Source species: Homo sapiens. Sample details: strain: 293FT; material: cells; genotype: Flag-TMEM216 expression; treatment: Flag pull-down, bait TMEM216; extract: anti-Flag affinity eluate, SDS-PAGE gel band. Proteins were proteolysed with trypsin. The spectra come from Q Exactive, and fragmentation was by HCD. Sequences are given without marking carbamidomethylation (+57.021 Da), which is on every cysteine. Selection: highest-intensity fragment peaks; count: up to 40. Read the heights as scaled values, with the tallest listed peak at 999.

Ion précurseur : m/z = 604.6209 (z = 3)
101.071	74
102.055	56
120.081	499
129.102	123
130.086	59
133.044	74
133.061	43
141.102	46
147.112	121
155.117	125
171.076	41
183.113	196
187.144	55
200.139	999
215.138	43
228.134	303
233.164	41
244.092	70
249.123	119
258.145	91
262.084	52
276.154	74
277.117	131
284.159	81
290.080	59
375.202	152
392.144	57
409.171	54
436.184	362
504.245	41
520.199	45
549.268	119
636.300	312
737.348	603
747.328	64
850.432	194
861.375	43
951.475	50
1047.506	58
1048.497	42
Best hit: NLFEDQNTLTSICEK (99%)
PTMs: only the fixed ones; Chemical formula: C76H122N20O29S; Calculated monoisotopic mass: 1810.8407 Da; Mass error: +0.1 ppm; Matched intensity: 89%; Protein match: Exportin-2 (CSE1L, P55060); Protein positions: 332-346; Neutral mass: 1810.841 Da; Order taken from the database: N1-L2, D5-Q6
Peaks accounted for: 101.07 -> immonium Q; 102.06 -> immonium E; 120.08 -> immonium F; 129.10 -> y1-H2O; 130.09 -> y1-NH3; 133.04 -> immonium C(cam); 147.11 -> y1; 187.14 -> TL-CO internal; 200.14 -> a2; 215.14 -> TL internal; 228.13 -> b2; 244.09 -> DQ internal; 249.12 -> FE-CO internal; 258.15 -> y2-H2O; 262.08 -> CE-CO internal; 276.15 -> y2; 277.12 -> FE internal; 290.08 -> CE internal; 375.20 -> b3; 392.14 -> FED internal; 436.18 -> y3; 504.25 -> b4; 520.20 -> FEDQ internal; 549.27 -> y4; 636.30 -> y5; 737.35 -> y6; 747.33 -> b6; 850.43 -> y7; 861.38 -> b7; 951.48 -> y8; 1047.51 -> y9-H2O; 1048.50 -> y9-NH3